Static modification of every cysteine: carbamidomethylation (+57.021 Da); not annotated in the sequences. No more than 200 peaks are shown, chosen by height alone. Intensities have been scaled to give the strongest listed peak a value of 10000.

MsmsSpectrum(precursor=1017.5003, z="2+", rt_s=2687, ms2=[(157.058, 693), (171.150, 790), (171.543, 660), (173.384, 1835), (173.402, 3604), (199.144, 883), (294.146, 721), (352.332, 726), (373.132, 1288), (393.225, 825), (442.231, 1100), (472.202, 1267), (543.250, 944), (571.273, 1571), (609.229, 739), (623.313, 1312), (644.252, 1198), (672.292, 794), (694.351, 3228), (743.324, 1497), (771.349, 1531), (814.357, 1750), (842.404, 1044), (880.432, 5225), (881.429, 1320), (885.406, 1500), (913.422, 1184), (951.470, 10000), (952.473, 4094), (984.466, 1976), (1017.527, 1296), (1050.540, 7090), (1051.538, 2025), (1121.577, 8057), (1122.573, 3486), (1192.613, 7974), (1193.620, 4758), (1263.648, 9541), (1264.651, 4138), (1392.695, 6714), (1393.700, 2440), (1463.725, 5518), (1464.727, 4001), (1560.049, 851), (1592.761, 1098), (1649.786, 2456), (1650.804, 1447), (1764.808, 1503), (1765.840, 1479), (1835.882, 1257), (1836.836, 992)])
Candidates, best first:
  VVADGEAEAAAVAWATEFAR (confidence 0.99)
Modifications: none | Molecular formula: C90H136N24O30 | Theoretical neutral mass: 2032.9854 Da | Precursor error: +0.3 ppm | Matched intensity: 79% | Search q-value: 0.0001 | Order not shown by the fragments: T16-E17, F18-R20
Labelled peaks:
  171.150 a2
  199.144 b2
  393.225 y3
  442.231 b5
  571.273 b6
  623.313 y5
  694.351 y6
  771.349 b8
  880.432 y7
  881.429 y7 isotope
  913.422 b10
  951.470 y8
  952.473 y8 isotope
  984.466 b11
  1050.540 y9
  1051.538 y9 isotope
  1121.577 y10
  1122.573 y10 isotope
  1192.613 y11
  1193.620 y11 isotope
  1263.648 y12
  1264.651 y12 isotope
  1392.695 y13
  1393.700 y13 isotope
  1463.725 y14
  1464.727 y14 isotope
  1592.761 y15
  1649.786 y16
  1764.808 y17

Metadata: Source organism: Ferrimicrobium acidiphilum DSM 19497. Sample details: run type: fraction series; strain: DSM 19497; material: cells; fraction: basic reverse phase fraction 10. Proteins were cut into peptides with trypsin. Fragmentation by HCD; spectra measured on Orbitrap Fusion.